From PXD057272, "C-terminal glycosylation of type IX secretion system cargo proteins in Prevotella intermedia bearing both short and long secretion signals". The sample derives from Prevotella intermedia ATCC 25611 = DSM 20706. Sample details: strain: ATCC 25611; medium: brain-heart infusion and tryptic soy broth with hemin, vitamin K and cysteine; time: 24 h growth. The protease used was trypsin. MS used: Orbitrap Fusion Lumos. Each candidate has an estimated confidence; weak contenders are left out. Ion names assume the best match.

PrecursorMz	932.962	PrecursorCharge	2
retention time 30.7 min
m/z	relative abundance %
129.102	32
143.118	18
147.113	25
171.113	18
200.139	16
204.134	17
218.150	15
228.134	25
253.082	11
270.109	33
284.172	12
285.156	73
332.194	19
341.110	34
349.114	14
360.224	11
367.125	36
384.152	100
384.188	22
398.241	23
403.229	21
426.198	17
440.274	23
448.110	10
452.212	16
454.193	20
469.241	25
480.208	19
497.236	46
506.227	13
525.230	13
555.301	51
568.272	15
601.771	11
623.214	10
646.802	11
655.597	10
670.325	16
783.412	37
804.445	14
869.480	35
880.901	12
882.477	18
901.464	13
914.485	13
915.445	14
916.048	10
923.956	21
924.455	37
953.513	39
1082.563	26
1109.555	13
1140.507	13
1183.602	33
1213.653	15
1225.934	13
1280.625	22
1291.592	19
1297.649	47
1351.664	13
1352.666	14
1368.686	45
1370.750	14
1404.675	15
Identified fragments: y1 +K = 147.113; y2 +H = 284.172; y3 +R = 440.274; y4 +D = 555.301; y5 +D = 670.325; y6 +L = 783.412; y7 +V = 882.477; y8 +A = 953.513; y9 +E = 1082.563; y10 +T = 1183.602; y11 +N = 1297.649; y12 +A = 1368.686; b2 +(+26)-QD = 270.109; b3 +N = 384.152; b4 +L = 497.236; b5 +A = 568.272; y1-H2O = 129.102; y11-NH3 = 1280.625; y12-NH3 = 1351.664; b2-NH3 = 253.082; b3-NH3 = 367.125; b4-NH3 = 480.208; a4 = 469.241; precursor-H2O++ = 923.956; precursor-NH3++ = 924.455; internal AV-CO = 143.118; internal AV = 171.113; internal NL-CO = 200.139; internal NL = 228.134; y12-NH3 isotope = 1352.666
Possible identities: {"(+26)-QDNLANTEAVLDDRHK": "90%"}
Bond coverage: 14 of 15
Neutral mass: 1863.909 Da
Residues whose order the peaks leave open: Q1-D2